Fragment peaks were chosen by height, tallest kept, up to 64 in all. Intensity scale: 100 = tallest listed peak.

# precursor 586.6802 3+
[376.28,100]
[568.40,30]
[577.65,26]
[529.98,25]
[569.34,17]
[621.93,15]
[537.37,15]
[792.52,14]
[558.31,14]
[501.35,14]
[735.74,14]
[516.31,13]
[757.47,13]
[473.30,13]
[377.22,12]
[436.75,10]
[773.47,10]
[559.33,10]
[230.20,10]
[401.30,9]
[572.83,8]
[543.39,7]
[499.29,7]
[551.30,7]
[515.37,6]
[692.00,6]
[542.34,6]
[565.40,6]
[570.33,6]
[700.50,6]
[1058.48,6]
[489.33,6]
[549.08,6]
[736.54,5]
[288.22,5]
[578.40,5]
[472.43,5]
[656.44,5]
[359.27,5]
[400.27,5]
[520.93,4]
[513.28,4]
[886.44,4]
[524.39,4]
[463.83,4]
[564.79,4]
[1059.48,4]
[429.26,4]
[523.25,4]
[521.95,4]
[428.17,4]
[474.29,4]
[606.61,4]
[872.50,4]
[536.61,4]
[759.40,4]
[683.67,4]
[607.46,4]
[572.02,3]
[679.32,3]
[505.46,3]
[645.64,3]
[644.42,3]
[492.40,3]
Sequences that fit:
1. (tmt)-LSLTEVEGLADLIR | confident, 99%
Precursor mass error: +2.8 ppm
Explained intensity: 31%
Taxon: Mus musculus
Measured neutral mass: 1757.019 Da
Peak annotations:
[376.28,100] [n/a]
[568.40,30] [n/a]
[577.65,26] [n/a]
[529.98,25] [b8 2+]
[569.34,17] [n/a]
[621.93,15] [b10 2+]
[537.37,15] [n/a]
[792.52,14] [b13 2+]
[558.31,14] [n/a]
[501.35,14] [b7 2+]
[735.74,14] [b12 2+]
[516.31,13] [y4]
[757.47,13] [y7]
[473.30,13] [n/a]
[377.22,12] [n/a]
[436.75,10] [b6 2+]
[773.47,10] [b5]
[559.33,10] [n/a]
[230.20,10] [n/a]
[401.30,9] [y3]
[572.83,8] [n/a]
[543.39,7] [b3]
[499.29,7] [y4-NH3]
[551.30,7] [n/a]
[515.37,6] [a3]
[692.00,6] [n/a]
[542.34,6] [n/a]
[565.40,6] [n/a]
[570.33,6] [n/a]
[700.50,6] [y6]
[1058.48,6] [n/a]
[489.33,6] [n/a]
[549.08,6] [n/a]
[736.54,5] [n/a]
[288.22,5] [y2]
[578.40,5] [n/a]
[472.43,5] [n/a]
[656.44,5] [n/a]
[359.27,5] [n/a]
[400.27,5] [n/a]
[520.93,4] [n/a]
[513.28,4] [n/a]
[886.44,4] [y8]
[524.39,4] [n/a]
[463.83,4] [n/a]
[564.79,4] [n/a]
[1059.48,4] [n/a]
[429.26,4] [n/a]
[523.25,4] [n/a]
[521.95,4] [n/a]
[428.17,4] [n/a]
[474.29,4] [n/a]
[606.61,4] [n/a]
[872.50,4] [b6]
[536.61,4] [n/a]
[759.40,4] [n/a]
[683.67,4] [n/a]
[607.46,4] [n/a]
[572.02,3] [n/a]
[679.32,3] [n/a]
[505.46,3] [n/a]
[645.64,3] [n/a]
[644.42,3] [b4]
[492.40,3] [n/a]

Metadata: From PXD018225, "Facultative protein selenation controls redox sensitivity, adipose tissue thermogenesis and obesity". Source organism: Mus musculus. Enzyme used for proteolysis: trypsin. Instrument: LTQ Orbitrap Velos, CID. Fragment tolerance: 0.5 m/z.